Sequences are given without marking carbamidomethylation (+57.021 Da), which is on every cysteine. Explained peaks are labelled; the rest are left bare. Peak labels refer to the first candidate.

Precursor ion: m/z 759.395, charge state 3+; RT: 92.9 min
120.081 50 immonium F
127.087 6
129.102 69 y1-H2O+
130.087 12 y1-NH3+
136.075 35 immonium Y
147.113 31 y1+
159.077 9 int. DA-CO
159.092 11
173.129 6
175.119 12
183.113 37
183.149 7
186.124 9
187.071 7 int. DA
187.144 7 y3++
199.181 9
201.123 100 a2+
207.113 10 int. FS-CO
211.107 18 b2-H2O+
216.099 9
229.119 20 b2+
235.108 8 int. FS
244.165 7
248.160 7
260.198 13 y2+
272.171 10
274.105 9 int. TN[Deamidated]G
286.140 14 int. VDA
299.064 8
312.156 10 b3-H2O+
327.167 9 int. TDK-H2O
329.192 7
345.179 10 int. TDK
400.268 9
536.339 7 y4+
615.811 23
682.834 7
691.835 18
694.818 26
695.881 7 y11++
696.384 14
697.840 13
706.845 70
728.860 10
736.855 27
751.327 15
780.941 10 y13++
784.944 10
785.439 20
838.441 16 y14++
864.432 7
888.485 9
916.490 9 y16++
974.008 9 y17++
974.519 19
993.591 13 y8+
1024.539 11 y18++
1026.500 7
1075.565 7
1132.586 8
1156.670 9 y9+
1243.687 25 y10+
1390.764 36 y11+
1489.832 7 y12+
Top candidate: EVTN[Deamidated]GVDAVFSYTDKIYLIK (prob. 98%)
Monoisotopic mass: 2275.1624 Da | Intensity explained: 56% | Bonds covered: 14 of 19 | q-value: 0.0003 | Neutral mass: 2275.163 Da

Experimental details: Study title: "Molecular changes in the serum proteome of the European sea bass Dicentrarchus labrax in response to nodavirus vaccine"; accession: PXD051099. The biological material was derived from Dicentrarchus labrax. The sample: material: blood serum. Peptides were produced with trypsin as the protease. Run on Orbitrap Exploris 480.